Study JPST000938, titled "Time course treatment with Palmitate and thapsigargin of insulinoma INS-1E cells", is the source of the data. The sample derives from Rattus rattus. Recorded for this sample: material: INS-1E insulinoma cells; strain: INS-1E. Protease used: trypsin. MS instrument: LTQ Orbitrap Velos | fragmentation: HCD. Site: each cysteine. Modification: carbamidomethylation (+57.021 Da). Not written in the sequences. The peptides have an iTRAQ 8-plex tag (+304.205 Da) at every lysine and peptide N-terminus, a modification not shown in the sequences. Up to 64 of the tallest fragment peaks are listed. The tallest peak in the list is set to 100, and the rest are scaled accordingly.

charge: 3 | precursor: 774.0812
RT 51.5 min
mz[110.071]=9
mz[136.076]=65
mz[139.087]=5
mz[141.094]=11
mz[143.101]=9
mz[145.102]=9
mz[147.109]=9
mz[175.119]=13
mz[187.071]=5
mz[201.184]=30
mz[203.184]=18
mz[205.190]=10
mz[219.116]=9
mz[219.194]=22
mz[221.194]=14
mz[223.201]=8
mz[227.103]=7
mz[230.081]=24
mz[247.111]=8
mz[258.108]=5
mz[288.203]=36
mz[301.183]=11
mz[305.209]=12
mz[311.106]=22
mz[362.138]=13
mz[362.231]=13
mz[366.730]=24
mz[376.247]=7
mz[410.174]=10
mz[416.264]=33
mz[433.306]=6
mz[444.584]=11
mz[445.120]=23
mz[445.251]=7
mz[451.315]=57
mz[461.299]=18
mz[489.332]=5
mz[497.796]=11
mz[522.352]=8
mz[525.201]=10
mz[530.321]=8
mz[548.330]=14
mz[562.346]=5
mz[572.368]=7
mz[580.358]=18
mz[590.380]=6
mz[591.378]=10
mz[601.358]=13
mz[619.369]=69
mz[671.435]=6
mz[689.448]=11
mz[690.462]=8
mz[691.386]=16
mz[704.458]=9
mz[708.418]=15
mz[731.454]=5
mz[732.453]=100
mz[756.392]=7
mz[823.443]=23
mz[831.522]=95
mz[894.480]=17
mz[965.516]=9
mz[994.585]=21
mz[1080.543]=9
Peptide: GVSAIVYM(+15.99)VDAADQEK, 0.99
Modified residues: oxidation on M8
Chemical formula: C87[13C]14H166N24[15N]2O33S
Precursor error: -1.0 ppm
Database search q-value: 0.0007
From protein: Similar to ADP-ribosylation factor-like 10B (Predicted) (Arl8a, A6ICE2)
Precursor neutral mass: 2319.222 Da
Explained peaks: [(136.076, "immonium Y"), (187.071, "int. DA"), (219.116, "int. M(+15.99)V-CO"), (247.111, "int. M(+15.99)V"), (258.108, "int. QE"), (305.209, "tag ion"), (311.106, "int. YM(+15.99)"), (362.138, "int. M(+15.99)VD"), (362.231, "b1"), (410.174, "int. VYM(+15.99)"), (433.306, "a2"), (451.315, "y1"), (461.299, "b2"), (525.201, "int. YM(+15.99)VD"), (530.321, "b3-H2O"), (548.330, "b3"), (562.346, "y2-H2O"), (580.358, "y2"), (591.378, "a4"), (601.358, "b4-H2O"), (619.369, "b4"), (691.386, "y3-NH3"), (704.458, "a5"), (708.418, "y3"), (732.453, "b5"), (823.443, "y4"), (831.522, "b6"), (894.480, "y5"), (965.516, "y6"), (994.585, "b7"), (1080.543, "y7")]